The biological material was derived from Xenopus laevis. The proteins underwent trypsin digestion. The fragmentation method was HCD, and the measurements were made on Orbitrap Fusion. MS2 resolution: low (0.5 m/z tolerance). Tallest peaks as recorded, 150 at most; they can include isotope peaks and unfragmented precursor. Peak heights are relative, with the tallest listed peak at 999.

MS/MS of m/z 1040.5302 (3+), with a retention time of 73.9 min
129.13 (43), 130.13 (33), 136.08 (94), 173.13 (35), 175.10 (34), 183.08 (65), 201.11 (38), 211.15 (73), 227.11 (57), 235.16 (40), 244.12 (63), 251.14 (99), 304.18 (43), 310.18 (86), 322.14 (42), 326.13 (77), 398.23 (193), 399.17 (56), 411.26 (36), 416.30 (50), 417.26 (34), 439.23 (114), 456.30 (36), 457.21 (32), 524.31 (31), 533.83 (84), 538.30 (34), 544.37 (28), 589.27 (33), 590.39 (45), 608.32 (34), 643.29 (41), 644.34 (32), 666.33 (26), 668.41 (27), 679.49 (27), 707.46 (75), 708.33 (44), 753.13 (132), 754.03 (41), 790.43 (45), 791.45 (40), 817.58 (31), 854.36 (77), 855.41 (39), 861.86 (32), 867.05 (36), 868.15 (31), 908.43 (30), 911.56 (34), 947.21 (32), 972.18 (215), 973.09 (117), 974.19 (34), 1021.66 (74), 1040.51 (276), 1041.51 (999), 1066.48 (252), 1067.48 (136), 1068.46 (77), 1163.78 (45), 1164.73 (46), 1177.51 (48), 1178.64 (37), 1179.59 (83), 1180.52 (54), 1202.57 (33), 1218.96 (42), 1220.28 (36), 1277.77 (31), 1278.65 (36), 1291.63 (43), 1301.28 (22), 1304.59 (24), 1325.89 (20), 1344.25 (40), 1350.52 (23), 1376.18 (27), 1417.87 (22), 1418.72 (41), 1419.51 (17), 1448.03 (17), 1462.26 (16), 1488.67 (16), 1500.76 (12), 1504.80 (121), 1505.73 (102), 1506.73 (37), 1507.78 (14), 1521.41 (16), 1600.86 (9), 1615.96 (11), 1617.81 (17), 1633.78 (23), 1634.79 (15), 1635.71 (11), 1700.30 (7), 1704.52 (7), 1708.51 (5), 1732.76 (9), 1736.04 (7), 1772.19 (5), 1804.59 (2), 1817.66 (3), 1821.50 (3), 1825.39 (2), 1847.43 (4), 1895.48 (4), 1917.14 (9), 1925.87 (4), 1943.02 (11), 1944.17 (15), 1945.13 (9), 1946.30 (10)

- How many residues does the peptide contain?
  28 residues.

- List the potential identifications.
  YASICQQNGIVPIVEPEVLPDGEHDLKR (prob. 99%)

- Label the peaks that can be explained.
  136.08 [imm. Y], 175.10 [y1], 235.16 [b2], 304.18 [b3-H2O], 322.14 [b3], 398.23 [y3-H2O], 399.17 [y3-H2O iso1], 416.30 [y3], 533.83 [y9²⁺], 538.30 [b5], 590.39 [y10²⁺], 666.33 [b6], 668.41 [y5], 753.13 [y13²⁺], 817.58 [y14²⁺], 854.36 [y7], 855.41 [y7 iso1], 867.05 [y15²⁺], 908.43 [b8], 972.18 [y17²⁺], 1021.66 [y18²⁺], 1066.48 [y9], 1067.48 [y9 iso1], 1163.78 [y21²⁺], 1177.51 [b11], 1178.64 [b11 iso1], 1179.59 [y10], 1180.52 [y10 iso1], 1278.65 [y11], 1291.63 [y23²⁺], 1504.80 [y13], 1505.73 [y13 iso1], 1615.96 [b15], 1633.78 [y14], 1634.79 [y14 iso1], 1732.76 [y15], 1943.02 [y17], 1944.17 [y17 iso1]

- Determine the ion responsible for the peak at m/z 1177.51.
  The identity of the m/z 1177.51 peak is b11: the first 11 residues (YASICQQNGIV), charge 1+.

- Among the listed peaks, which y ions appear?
  y1, y3, y5, y7, y9, y10, y11, y13, y14, y15, y17, y18, y21 and y23.